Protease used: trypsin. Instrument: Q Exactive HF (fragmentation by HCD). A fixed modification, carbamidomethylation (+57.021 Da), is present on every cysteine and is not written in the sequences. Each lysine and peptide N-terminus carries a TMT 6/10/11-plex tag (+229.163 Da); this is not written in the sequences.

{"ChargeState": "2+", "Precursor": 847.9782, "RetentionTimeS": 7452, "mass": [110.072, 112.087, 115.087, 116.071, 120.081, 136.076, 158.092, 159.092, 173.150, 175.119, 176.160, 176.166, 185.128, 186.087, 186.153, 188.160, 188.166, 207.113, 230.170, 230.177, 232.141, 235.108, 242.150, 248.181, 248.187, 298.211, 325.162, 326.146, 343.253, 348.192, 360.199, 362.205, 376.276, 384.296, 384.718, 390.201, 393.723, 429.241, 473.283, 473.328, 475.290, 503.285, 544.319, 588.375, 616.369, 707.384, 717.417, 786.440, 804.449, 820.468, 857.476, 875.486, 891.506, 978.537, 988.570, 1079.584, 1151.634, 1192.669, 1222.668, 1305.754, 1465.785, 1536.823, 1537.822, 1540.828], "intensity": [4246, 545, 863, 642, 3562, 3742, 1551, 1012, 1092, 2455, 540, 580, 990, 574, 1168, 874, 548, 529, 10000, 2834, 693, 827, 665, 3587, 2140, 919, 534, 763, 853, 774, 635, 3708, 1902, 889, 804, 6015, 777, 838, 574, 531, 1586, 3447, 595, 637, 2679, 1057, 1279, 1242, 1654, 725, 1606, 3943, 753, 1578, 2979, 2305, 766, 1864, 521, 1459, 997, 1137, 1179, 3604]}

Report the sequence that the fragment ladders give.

The precursor m/z of 847.9782 at charge 2+ translates to a neutral mass of 1693.942 Da.

The y series is read from the C-terminus and starts from water plus a proton (19.018):
y1 175.119: +156.101 = R
y2 232.141: +57.022 = G
y3 360.199: +128.058 = Q
y4 473.283: +113.084 = L/I
y5 544.319: +71.036 = A
y6 707.384: +163.065 = Y
y7 820.468: +113.084 = L/I
y8 891.506: +71.038 = A
y9 978.537: +87.031 = S
y10 1079.584: +101.047 = T
y11 1192.669: +113.085 = L/I
y12 1305.754: +113.085 = L/I
Beyond the last y ion, up to the whole peptide (MH+): 389.20 = C(+57.02) with the terminal +229.16

In the b series, reading runs from the N-terminus and begins at a proton (1.007):
b1 390.201: +389.194 = C(+57.02) with the terminal +229.16
b2 503.285: +113.084 = L/I
b3 616.369: +113.084 = L/I
b4 717.417: +101.048 = T
b5 804.449: +87.032 = S
b6 875.486: +71.037 = A
b7 988.570: +113.084 = L/I
b8 1151.634: +163.064 = Y
b9 1222.668: +71.034 = A

The matching sequence is CLLTSAIYALQGR, which has a calculated mass of 1693.939 Da. Caveat: nothing in these steps tells L from I.

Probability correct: 99%
What each peak is: [(112.087, "imm(R-NH3)"), (136.076, "imm(Y)"), (158.092, "y1-NH3"), (175.119, "y1"), (185.128, "int AI"), (186.087, "int QG"), (207.113, "int YA-CO"), (230.170, "tag ion"), (232.141, "y2"), (235.108, "int YA"), (242.150, "int LQ"), (348.192, "int AIY"), (360.199, "y3"), (362.205, "a1"), (390.201, "b1"), (473.283, "y4"), (475.290, "a2"), (503.285, "b2"), (544.319, "y5"), (588.375, "a3"), (616.369, "b3"), (707.384, "y6"), (717.417, "b4"), (786.440, "b5-H2O"), (804.449, "b5"), (820.468, "y7"), (857.476, "b6-H2O"), (875.486, "b6"), (891.506, "y8"), (978.537, "y9"), (988.570, "b7"), (1079.584, "y10"), (1151.634, "b8"), (1192.669, "y11"), (1222.668, "b9"), (1305.754, "y12")]